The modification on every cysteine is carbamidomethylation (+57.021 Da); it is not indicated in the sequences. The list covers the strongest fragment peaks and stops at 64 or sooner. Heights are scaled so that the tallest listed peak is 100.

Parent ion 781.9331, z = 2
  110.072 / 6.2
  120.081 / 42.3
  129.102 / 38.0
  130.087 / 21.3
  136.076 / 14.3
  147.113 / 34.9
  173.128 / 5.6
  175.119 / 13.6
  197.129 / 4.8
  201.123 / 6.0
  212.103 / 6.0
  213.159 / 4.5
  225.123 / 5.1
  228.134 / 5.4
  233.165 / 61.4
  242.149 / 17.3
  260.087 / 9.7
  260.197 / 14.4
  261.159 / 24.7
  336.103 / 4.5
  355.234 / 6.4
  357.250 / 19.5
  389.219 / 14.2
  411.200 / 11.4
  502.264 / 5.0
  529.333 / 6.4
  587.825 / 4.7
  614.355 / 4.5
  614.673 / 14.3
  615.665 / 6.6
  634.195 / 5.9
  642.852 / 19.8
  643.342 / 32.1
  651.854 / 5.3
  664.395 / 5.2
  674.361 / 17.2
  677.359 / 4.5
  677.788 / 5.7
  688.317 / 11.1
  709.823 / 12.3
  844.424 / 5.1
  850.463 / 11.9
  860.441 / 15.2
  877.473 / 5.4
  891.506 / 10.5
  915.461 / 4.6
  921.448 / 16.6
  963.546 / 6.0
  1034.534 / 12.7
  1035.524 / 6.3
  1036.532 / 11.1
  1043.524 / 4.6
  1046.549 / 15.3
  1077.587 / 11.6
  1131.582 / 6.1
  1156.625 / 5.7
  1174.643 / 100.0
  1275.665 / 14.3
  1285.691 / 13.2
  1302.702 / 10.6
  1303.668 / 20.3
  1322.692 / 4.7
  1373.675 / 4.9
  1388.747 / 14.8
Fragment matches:
* 147.11 = y1 +K
* 260.20 = y2 +L
* 529.33 = y5 +PTA
* 850.46 = y8 +GE(na)L
* 963.55 = y9 +I
* 1077.59 = y10 +N
* 1174.64 = y11 +P
* 587.83 = y11^2
* 1302.70 = y12 +Q
* 651.85 = y12^2
* 261.16 = b2 +FI
* 389.22 = b3 +Q
* 921.45 = b8
* 1034.53 = b9 +L
* 1131.58 = b10 +P
* 1303.67 = b12 +TA
* 129.10 = y1-18
* 130.09 = y1-17
* 1156.63 = y11-18
* 642.85 = y12-18^2
* 643.34 = y12-17^2
* 233.17 = a2
* 1275.67 = a12
* 212.10 = internal PN
* 228.13 = internal NI
* 242.15 = internal IQ
* 120.08 = Imm-F
Best candidate: FIQPNIGELPTALK with a sodium ion in place of a proton (+21.982 Da) (unlocalised) (0.90)
Protein match: Cytoskeleton-associated protein 5 (CKAP5, Q14008)
Residues: 893-906
Measured neutral mass: 1561.852 Da

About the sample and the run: The biological material was derived from Homo sapiens. Experimental condition: strain: HEK293T; material: cells; treatment: paclitaxel (mitotic arrest); time: mitosis; medium: DMEM with 10% fetal bovine serum; extract: anti-FLAG immunoprecipitation, in-gel digest. Proteins were subjected to digestion with trypsin. Mass spectrometer: Q Exactive HF. Fragmentation method: HCD.